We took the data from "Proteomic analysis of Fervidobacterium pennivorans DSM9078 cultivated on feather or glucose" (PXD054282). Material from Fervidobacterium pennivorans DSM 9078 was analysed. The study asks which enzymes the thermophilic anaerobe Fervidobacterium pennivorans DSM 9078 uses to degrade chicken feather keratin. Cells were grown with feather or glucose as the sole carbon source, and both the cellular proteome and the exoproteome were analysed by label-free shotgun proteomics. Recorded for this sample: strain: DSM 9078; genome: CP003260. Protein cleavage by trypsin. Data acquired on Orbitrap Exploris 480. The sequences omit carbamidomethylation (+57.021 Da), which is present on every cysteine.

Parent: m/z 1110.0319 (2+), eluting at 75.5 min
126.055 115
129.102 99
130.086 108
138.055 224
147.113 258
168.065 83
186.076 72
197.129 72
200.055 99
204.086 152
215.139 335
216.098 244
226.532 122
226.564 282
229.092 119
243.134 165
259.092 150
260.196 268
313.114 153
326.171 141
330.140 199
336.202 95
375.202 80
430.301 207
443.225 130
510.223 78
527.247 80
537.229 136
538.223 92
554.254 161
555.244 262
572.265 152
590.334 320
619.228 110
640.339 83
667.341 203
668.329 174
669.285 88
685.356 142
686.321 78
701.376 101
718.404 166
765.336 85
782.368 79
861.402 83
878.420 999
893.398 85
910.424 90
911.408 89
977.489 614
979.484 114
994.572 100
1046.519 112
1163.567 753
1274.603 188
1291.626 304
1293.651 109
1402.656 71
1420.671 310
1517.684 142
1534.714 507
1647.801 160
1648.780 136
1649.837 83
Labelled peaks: 147.113 [y1 +K], 260.196 [y2 +I], 430.301 [y4 +GI], 590.334 [y5 +C], 878.420 [y7 +CQ], 977.489 [y8 +V], 1163.567 [y9 +W], 1291.626 [y10 +Q], 1420.671 [y11 +E], 1534.714 [y12 +N], 1647.801 [y13 +L], 243.134 [b2 +EI], 572.265 [b5 +TNN], 685.356 [b6 +L], 129.102 [y1-18], 130.086 [y1-17], 861.402 [y7-17], 1274.603 [y10-17], 1402.656 [y11-18], 1517.684 [y12-17], 326.171 [b3-18], 554.254 [b5-18], 555.244 [b5-17], 667.341 [b6-18], 668.329 [b6-17], 782.368 [b7-17], 910.424 [b8-18], 911.408 [b8-17], 215.139 [a2], 216.098 [internal TN], 229.092 [internal NN], 330.140 [internal TNN], 443.225 [internal ITNN]
Top candidate: EITNNLNEQWVCQCGIIK [0.99]
PTMs: only the fixed ones
Precursor mass error: -0.8 ppm
Matched intensity: 70%
Protein: DUF4895 domain-containing protein (Ferpe_1856, H9UEG3)
Protein's organism: Fervidobacterium pennivorans
Observed mass: 2218.049 Da
Order not shown by the fragments: E1-I2, T3-N5, C12-Q13, G15-I16